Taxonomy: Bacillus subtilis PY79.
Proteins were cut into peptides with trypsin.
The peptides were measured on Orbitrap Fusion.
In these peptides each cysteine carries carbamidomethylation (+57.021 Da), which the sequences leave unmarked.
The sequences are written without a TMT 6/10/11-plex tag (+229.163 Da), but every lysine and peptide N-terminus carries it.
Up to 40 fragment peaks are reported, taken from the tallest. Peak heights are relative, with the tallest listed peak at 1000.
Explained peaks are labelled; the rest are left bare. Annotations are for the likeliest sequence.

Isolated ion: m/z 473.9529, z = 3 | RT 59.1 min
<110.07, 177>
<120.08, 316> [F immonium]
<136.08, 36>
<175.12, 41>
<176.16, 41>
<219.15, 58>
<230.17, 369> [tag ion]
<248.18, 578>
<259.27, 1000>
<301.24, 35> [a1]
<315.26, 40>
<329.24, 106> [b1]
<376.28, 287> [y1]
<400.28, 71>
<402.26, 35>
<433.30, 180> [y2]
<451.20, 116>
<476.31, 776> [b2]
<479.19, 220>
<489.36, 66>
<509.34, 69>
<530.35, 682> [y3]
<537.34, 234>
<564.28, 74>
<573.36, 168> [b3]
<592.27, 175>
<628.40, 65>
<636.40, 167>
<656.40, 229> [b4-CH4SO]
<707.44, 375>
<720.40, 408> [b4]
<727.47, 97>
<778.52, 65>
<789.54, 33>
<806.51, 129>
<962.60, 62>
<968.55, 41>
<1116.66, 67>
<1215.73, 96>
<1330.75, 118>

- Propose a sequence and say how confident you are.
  {"VFPM[+15.9949]VAPGK": "firm, 99%"}

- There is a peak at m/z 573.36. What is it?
  Peak at m/z 573.36, assigned b3: the first 3 residues (VFP), charge 1+.

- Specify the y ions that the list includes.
  y1, y2 and y3.

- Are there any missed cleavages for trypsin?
  Zero missed sites.

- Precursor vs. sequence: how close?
  A theoretical m/z of 473.9527 puts the error at +0.5 ppm.